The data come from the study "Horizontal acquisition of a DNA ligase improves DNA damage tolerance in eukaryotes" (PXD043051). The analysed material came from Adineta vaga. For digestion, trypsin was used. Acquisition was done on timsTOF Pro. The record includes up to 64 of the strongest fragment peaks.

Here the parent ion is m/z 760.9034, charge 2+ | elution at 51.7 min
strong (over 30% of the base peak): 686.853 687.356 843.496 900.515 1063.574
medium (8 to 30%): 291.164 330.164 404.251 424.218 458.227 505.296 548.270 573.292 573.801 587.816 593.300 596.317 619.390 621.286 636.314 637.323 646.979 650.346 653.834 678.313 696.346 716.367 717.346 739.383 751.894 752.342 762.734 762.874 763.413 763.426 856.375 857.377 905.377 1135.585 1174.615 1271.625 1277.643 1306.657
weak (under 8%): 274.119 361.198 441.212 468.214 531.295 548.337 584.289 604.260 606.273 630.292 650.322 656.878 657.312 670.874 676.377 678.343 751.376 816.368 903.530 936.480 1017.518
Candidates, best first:
1. TIDQYGPQLTSGLK (confidence 50%)
2. TLDQYGPQLTSGLK (confidence 50%)
Measured neutral mass: 1519.792 Da
Ion assignments, assuming the first: 330.164: b3 | 404.251: y4 | 458.227: b4 | 505.296: y5 | 587.816: y11-NH3++ | 596.317: y11++ | 604.260: b5-NH3 | 621.286: b5 | 653.834: y12++ | 678.313: b6 | 751.894: p-H2O++ | 843.496: y8 | 900.515: y9 | 1063.574: y10 | 1174.615: y11-NH3 | 1306.657: y12